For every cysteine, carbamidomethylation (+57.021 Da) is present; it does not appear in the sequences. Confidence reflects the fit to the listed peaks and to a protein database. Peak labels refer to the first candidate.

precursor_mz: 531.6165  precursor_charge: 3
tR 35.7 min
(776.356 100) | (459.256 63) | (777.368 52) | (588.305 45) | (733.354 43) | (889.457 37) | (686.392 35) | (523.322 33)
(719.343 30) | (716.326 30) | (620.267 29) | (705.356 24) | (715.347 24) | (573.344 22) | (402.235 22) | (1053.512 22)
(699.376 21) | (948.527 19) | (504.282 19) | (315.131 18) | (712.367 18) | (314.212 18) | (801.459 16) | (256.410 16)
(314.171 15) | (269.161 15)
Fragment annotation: y4 402.235; y5 459.256; b6-H2O 523.322; y6 588.305; b7-H2O 686.392; y7 719.343; y8 776.356; y9 889.457
Candidate: AATLLAYLGMEGPASK [very likely, 90%]
Mods: none | Formula: C71H117N17O22S | Calculated mass: 1591.8280 Da | Precursor mass error: -0.2 ppm | Intensity explained: 46% | Bond coverage: 6 of 15 | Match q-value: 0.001 | Organism: Myxococcus xanthus | Precursor neutral mass: 1591.828 Da

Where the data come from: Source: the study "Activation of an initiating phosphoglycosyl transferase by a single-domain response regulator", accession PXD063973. Sampled organism(s): Myxococcus xanthus DK 1622. Sample conditions: strain: DK1622 background; material: cells. The enzyme used for digestion was trypsin. Mass spectrometer: Orbitrap Exploris 480. Fragmentation method: HCD.